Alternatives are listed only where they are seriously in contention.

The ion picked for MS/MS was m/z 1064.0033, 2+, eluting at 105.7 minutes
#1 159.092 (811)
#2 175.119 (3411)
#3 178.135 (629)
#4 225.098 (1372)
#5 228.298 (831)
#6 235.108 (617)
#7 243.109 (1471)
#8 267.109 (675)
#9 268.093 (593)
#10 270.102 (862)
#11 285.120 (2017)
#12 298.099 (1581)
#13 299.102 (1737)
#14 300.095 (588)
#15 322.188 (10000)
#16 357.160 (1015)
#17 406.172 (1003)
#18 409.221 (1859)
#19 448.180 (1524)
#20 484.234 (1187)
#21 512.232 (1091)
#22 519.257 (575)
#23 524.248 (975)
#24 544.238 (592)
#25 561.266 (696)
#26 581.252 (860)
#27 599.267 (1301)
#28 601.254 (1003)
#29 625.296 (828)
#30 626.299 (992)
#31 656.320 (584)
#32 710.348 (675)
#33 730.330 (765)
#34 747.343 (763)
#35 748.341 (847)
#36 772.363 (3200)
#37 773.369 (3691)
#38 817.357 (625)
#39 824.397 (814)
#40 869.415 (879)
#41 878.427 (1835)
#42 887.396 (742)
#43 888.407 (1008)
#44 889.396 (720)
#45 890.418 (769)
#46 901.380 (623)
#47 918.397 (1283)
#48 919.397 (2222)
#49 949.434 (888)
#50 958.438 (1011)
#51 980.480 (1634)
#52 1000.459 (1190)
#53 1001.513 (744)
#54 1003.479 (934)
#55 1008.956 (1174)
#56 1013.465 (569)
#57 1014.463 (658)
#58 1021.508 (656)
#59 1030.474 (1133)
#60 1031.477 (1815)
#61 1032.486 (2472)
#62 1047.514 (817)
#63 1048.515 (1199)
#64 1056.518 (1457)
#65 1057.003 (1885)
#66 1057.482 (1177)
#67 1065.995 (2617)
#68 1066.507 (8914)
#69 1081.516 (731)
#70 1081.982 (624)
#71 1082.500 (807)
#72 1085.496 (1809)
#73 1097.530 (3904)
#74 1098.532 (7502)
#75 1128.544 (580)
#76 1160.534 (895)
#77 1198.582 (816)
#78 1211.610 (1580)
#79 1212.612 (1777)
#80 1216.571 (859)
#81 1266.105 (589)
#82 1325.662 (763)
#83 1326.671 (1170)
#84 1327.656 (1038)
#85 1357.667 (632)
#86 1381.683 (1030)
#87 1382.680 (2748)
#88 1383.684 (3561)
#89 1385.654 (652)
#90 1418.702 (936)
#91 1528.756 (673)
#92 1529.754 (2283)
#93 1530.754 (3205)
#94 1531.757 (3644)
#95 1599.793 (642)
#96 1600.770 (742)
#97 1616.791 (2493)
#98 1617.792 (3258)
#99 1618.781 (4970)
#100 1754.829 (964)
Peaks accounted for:
- y1, 175.119
- y2, 322.188
- y4, 524.248
- y5, 625.296
- y6, 772.363
- y7, 887.396
- y8, 1000.459
- y9, 1097.530
- y12, 1381.683
- y13, 1528.756
- b4, 512.232
- b5, 599.267
- b9, 1030.474
- b3-H2O, 357.160
- b5-H2O, 581.252
- b9-NH3, 1013.465
- a4, 484.234
- internal SFGN, 406.172
- b9-NH3 isotope, 1014.463
Peptide call: ITC(+57.02)HSFGNLPLDFTSDFR [firm]
PTMs: carbamidomethylation on C3; Chemical formula: C95H139N25O29S; Calculated monoisotopic mass: 2125.9891 Da; Precursor mass error: +1.4 ppm; Bonds covered: 11 of 17; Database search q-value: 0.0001; Residues the ladder does not order: I1-H4, G7-L9, S15-D16

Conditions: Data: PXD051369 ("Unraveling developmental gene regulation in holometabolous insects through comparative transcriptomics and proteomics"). Sample from Bombyx mori. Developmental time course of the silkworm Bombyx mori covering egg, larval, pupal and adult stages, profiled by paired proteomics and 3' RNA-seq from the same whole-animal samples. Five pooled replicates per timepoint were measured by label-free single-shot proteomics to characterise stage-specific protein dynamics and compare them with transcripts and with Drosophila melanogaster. Sample conditions: material: whole animal; time: egg, freshly laid (white); stage: egg. Enzymatic digestion was performed using trypsin. For these measurements the instrument was Orbitrap Exploris 480 and fragmentation was done by HCD.